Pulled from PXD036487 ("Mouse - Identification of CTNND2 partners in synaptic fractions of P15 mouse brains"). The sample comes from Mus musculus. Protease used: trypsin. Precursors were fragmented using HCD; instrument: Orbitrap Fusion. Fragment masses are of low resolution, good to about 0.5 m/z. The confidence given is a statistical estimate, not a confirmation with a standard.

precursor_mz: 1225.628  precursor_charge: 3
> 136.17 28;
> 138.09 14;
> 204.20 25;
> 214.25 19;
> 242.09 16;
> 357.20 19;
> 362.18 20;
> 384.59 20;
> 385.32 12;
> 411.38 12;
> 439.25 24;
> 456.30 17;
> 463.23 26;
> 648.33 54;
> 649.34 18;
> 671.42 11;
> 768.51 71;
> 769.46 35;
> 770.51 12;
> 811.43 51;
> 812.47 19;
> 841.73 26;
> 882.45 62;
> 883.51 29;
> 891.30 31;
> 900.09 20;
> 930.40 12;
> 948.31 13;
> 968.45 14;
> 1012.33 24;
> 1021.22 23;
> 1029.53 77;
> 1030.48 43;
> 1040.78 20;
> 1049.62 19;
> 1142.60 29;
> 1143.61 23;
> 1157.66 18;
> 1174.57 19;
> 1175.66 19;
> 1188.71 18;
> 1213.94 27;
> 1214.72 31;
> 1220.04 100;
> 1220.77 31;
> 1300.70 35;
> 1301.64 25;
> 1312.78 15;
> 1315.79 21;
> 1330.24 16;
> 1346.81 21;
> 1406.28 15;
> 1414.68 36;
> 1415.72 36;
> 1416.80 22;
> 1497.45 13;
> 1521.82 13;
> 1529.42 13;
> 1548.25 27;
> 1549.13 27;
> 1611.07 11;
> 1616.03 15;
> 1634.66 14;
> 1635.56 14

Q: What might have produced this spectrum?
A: QLDVYNLTARPIIDSVLEGYNGTIFAYGQTGTGK (confidence 0.99)

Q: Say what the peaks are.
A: 136.17 is Imm-Y, 204.20 is y2, 214.25 is a2, 242.09 is b2, 357.20 is b3, 362.18 is y4, 439.25 is b4-NH3, 456.30 is b4, 463.23 is y5, 648.33 is y7, 649.34 is y7 13C, 811.43 is y8, 812.47 is y8 13C, 882.45 is y9, 883.51 is y9 13C, 900.09 is b16++, 1021.22 is b18++, 1029.53 is y10, 1030.48 is y10 13C, 1040.78 is b19-H2O++, 1049.62 is b19++, 1142.60 is y11, 1143.61 is y11 13C, 1157.66 is b10-NH3, 1174.57 is b10, 1220.04 is precursor-H2O+++, 1300.70 is y13, 1301.64 is y13 13C, 1406.28 is y27-H2O++, 1414.68 is y14, 1415.72 is y14 13C, 1634.66 is y16, 1635.56 is y16 13C

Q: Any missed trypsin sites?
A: None were missed.

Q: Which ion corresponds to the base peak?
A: The peak at m/z 1220.04 is assigned to precursor-H2O+++, which represents the whole peptide after loss of water.

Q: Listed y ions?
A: y2, y4, y5, y7, y8, y9, y10, y11, y13, y14 and y16.

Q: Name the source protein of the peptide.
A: Kinesin-like protein KIF3A (Kif3a, P28741), residues 73 to 106.